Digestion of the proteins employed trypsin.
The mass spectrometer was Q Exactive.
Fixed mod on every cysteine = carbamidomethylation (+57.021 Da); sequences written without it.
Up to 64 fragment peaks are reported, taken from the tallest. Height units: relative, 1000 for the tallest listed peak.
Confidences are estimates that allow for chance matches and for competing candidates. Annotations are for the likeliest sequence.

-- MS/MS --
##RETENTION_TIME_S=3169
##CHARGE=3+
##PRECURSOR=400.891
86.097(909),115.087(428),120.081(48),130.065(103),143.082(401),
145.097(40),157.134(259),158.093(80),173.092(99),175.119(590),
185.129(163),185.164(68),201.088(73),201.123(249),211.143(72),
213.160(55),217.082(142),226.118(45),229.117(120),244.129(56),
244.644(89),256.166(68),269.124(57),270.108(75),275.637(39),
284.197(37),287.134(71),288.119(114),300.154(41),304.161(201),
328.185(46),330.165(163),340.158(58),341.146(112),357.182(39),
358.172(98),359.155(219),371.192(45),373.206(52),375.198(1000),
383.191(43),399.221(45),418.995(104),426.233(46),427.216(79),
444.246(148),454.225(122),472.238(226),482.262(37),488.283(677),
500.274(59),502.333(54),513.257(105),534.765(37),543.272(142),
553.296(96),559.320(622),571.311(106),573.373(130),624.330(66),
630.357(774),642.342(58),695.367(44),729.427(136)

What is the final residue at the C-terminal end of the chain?
R, that is, arginine.

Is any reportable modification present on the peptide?
No, none.

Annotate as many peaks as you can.
175.119 (y1), 304.161 (y2), 375.198 (y3), 488.283 (y4), 244.644 (y4 2+), 559.320 (y5), 630.357 (y6), 729.427 (y7), 143.082 (b2), 244.129 (b3), 359.155 (b4), 472.238 (b5), 571.311 (b6), 642.342 (b7), 158.093 (y1-NH3), 287.134 (y2-NH3), 358.172 (y3-NH3), 226.118 (b3-H2O), 341.146 (b4-H2O), 454.225 (b5-H2O), 553.296 (b6-H2O), 624.330 (b7-H2O), 695.367 (b8-H2O), 115.087 (a2), 444.246 (a5), 145.097 (int. AT-CO), 157.134 (int. AL-CO), 173.092 (int. AT), 185.129 (int. AL), 185.164 (int. LV-CO), 201.088 (int. AE), 201.123 (int. DL-CO), 213.160 (int. LV), 217.082 (int. TD), 229.117 (int. DL), 256.166 (int. AAL), 270.108 (int. ATD-H2O), 284.197 (int. LVA), 288.119 (int. ATD), 328.185 (int. DLV), 330.165 (int. TDL), 399.221 (int. DLVA), 86.097 (L/I immonium)

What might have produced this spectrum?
{"AATDLVAALAER": 0.99}

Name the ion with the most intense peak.
The identity of the m/z 375.198 peak is y3: the last 3 residues (AER), charge 1+.

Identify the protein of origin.
Oxidoreductase (FRAAL5173, Q0RFD3), residues 173 to 184.